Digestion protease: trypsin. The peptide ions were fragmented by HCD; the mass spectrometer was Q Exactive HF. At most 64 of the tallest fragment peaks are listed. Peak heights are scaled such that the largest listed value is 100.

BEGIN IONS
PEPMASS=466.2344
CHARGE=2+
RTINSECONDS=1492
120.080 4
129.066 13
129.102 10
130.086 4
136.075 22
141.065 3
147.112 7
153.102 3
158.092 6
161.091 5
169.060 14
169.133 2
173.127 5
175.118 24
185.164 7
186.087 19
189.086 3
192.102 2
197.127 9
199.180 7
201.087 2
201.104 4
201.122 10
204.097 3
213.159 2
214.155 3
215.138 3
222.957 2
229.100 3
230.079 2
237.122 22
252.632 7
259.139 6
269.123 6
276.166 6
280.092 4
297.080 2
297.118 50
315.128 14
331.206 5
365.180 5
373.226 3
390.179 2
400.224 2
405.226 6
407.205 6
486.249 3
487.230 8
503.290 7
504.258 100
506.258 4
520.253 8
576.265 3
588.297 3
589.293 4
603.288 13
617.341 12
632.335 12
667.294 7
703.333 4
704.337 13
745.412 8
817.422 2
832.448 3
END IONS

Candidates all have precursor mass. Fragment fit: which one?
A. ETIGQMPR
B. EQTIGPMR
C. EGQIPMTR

Option C. For the b and y ions, the match counts are 2 for A, 1 for B and 7 for C.

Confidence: 0.99
What each peak is:
y(1)-NH3+: 158.092
b(2)-H2O+: 169.060
y(1)+: 175.118
GQ internal: 186.087
PM-CO internal: 201.104
PM internal: 229.100
y(4)++: 252.632
y(2)-NH3+: 259.139
y(2)+: 276.166
b(3)-H2O+: 297.118
b(3)+: 315.128
y(3)-NH3+: 390.179
y(3)+: 407.205
y(4)-H2O+: 486.249
y(4)-NH3+: 487.230
y(4)+: 504.258
y(5)+: 617.341